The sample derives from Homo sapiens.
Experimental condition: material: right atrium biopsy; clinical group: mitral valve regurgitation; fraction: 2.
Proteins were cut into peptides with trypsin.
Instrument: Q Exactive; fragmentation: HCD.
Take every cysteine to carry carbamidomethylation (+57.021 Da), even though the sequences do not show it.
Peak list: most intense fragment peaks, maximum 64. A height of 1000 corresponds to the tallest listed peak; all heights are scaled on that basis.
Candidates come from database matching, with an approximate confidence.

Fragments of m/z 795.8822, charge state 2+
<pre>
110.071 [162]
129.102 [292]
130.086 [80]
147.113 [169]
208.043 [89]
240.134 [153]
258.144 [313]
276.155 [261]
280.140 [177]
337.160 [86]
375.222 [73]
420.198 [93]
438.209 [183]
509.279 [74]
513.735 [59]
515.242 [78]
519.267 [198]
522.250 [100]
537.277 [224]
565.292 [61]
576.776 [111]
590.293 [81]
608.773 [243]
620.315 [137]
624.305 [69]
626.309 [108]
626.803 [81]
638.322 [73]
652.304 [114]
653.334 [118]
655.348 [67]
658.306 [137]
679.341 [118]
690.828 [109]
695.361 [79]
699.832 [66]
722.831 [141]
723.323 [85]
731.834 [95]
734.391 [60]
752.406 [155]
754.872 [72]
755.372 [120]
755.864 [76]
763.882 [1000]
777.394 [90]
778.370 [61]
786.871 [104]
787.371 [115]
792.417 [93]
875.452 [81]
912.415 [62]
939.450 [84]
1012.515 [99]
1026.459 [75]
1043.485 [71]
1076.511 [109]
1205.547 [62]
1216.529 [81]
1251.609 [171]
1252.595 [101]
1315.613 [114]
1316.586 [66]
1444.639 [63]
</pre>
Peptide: KEQEHM[Oxidation]INW[Trp->Kynurenin]VEK
Conf.: probable, 90%
Modified residues: oxidation on M6 and oxidation to kynurenine on W9
Elemental formula: C68H107N19O23S
Calculated monoisotopic mass: 1589.7508 Da
Precursor error: -0.6 ppm
Share of listed intensity explained: 63%
Bonds covered: 11 of 11
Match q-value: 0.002
Observed mass: 1589.750 Da
Residues whose order the peaks leave open: none
Interpreted peaks: 110.071 -> immonium H | 129.102 -> y(1)-H2O | 130.086 -> y(1)-NH3 | 147.113 -> y(1) | 240.134 -> b(2)-H2O | 258.144 -> b(2) | 276.155 -> y(2) | 375.222 -> y(3) | 513.735 -> b(8)++ | 515.242 -> b(4) | 565.292 -> y(4) | 608.773 -> b(9)++ | 624.305 -> a(5) | 652.304 -> b(5) | 658.306 -> b(10)++ | 679.341 -> y(5) | 699.832 -> y(11)-CH4SO++ | 722.831 -> b(11)++ | 723.323 -> y(11)-NH3++ | 731.834 -> y(11)++ | 763.882 -> parent-CH4SO++ | 786.871 -> parent-H2O++ | 787.371 -> parent-NH3++ | 792.417 -> y(6) | 875.452 -> y(7)-CH4SO | 912.415 -> b(7) | 939.450 -> y(7) | 1012.515 -> y(8)-CH4SO | 1026.459 -> b(8) | 1076.511 -> y(8) | 1205.547 -> y(9) | 1216.529 -> b(9) | 1251.609 -> b(10)-CH4SO | 1315.613 -> b(10) | 1316.586 -> y(10)-NH3 | 1444.639 -> b(11)